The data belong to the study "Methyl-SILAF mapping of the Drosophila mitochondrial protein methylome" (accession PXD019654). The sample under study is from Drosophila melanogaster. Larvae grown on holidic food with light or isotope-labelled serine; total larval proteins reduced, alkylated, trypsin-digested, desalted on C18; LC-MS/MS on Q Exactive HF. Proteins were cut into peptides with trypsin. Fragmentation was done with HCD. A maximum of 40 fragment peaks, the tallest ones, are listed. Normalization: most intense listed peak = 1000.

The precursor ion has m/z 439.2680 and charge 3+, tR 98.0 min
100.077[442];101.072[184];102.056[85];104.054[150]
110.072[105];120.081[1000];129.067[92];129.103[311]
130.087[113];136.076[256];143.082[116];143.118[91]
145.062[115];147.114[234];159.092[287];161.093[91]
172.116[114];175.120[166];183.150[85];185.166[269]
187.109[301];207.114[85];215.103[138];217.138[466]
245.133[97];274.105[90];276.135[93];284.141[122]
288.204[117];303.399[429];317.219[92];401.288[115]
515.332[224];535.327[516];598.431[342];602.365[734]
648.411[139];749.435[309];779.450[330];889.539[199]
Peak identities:
147.114  y1 +K
889.539  y8
129.103  y1-H2O
130.087  y1-NH3
185.166  a2
102.056  imm E
Suggested sequence: IVDVSTIKELAK
Match confidence: uncertain